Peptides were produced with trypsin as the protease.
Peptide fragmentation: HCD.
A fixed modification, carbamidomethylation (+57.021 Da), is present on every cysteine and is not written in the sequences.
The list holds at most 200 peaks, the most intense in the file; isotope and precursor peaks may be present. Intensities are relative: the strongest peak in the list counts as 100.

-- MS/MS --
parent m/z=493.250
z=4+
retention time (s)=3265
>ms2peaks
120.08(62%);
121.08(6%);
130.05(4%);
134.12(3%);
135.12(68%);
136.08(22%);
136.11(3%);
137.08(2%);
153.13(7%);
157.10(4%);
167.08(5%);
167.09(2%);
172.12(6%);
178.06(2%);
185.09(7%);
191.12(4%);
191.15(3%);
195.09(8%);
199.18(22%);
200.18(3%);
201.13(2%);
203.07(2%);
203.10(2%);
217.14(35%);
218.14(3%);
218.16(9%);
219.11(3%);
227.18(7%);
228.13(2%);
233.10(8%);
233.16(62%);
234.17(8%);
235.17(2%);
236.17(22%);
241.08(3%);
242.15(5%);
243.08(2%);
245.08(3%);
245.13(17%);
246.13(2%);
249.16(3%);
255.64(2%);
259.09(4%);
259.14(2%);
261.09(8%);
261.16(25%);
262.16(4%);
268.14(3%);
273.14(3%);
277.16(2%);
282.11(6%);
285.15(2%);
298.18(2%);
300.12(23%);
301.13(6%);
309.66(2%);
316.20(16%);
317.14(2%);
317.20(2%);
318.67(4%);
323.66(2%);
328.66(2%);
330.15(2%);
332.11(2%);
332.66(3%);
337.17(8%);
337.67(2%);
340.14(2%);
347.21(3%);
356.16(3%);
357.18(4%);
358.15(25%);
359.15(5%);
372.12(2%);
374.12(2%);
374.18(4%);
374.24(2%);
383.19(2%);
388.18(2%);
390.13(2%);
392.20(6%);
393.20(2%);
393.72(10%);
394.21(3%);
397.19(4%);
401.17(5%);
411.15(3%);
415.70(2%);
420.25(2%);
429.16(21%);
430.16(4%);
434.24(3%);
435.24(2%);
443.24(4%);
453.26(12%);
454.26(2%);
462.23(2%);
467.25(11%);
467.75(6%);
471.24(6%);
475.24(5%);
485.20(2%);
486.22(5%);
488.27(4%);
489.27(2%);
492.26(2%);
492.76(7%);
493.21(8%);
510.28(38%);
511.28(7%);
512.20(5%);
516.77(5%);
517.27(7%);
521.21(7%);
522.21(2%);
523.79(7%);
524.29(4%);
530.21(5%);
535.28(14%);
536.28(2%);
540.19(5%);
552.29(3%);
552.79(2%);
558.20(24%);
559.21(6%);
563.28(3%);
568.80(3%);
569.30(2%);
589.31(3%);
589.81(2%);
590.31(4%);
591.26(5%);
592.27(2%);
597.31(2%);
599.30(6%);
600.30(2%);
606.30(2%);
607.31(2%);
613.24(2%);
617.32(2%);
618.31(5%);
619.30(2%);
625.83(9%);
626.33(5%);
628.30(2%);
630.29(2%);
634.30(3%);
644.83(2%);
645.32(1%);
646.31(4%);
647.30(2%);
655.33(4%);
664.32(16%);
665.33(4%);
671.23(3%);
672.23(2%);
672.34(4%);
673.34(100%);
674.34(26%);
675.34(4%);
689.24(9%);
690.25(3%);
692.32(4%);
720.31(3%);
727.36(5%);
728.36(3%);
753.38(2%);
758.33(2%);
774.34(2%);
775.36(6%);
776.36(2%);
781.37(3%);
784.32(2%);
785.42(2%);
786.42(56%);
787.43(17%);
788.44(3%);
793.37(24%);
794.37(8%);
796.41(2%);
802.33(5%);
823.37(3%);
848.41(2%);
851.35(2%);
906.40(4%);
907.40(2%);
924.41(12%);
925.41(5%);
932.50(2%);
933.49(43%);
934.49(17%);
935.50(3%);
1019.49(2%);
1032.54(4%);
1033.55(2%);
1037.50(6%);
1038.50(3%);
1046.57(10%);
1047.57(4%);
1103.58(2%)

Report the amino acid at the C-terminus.
K, lysine.

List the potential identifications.
TK(+6.02)PSDEEMLFIYGHYK(+6.02)
Probability correct: 99%
Next best: none in contention

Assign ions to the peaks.
153.13  y1
316.20  y2
453.26  y3
510.28  y4
255.64  y4++
673.34  y5
337.17  y5++
786.42  y6
393.72  y6++
933.49  y7
467.25  y7++
1046.57  y8
523.79  y8++
589.31  y9++
236.17  b2
420.25  b4
535.28  b5
268.14  b5++
664.32  b6
332.66  b6++
793.37  b7
397.19  b7++
924.41  b8
1037.50  b9
135.12  y1-H2O
136.11  y1-NH3
298.18  y2-H2O
435.24  y3-H2O
492.26  y4-H2O
328.66  y5-NH3++
644.83  y10-H2O++
645.32  y10-NH3++
218.16  b2-H2O
517.27  b5-H2O
259.14  b5-H2O++
646.31  b6-H2O
647.30  b6-NH3
323.66  b6-H2O++
775.36  b7-H2O
388.18  b7-H2O++
906.40  b8-H2O
1019.49  b9-H2O
157.10  int PS-CO
167.08  int PS-H2O
167.09  int GH-CO
185.09  int PS
195.09  int GH
203.07  int SD
217.14  int ML-CO
233.10  int EM-CO
233.16  int LF-CO
241.08  int EE-H2O
243.08  int EM-H2O
245.08  int DE
245.13  int ML
249.16  int IY-CO
259.09  int EE
261.09  int EM
261.16  int LF
273.14  int HY-CO
277.16  int IY
282.11  int PSD-H2O
300.12  int PSD
301.13  int HY
332.11  int SDE
356.16  int EML-H2O
358.15  int YGH
372.12  int EEM-H2O
374.12  int DEE
374.18  int EML
374.24  int LFI
390.13  int EEM
392.20  int MLF
429.16  int PSDE
434.24  int K(+6.02)PSD
471.24  int IYGH
521.21  int YGHY
558.20  int PSDEE
689.24  int PSDEEM
120.08  Imm-F
136.08  Imm-Y
121.08  Imm-F iso1
137.08  Imm-Y iso1
218.14  int ML-CO iso1
234.17  int LF-CO iso1
246.13  int ML iso1
262.16  int LF iso1
317.20  y2 iso1
337.67  y5++ iso1
359.15  int YGH iso1
393.20  int MLF iso1
394.21  y6++ iso1
430.16  int PSDE iso1
454.26  y3 iso1
467.75  y7++ iso1
511.28  y4 iso1
522.21  int YGHY iso1
524.29  y8++ iso1
536.28  b5 iso1
559.21  int PSDEE iso1
589.81  y9++ iso1
590.31  y9++ iso2
665.33  b6 iso1
674.34  y5 iso1
675.34  y5 iso2
690.25  int PSDEEM iso1
776.36  b7-H2O iso1
787.43  y6 iso1
788.44  y6 iso2
794.37  b7 iso1
907.40  b8-H2O iso1
925.41  b8 iso1
934.49  y7 iso1
935.50  y7 iso2
1038.50  b9 iso1
1047.57  y8 iso1

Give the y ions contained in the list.
y1, y2, y3, y4, y5, y6, y7, y8 and y9.

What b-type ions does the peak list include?
b2, b4, b5, b6, b7, b8 and b9.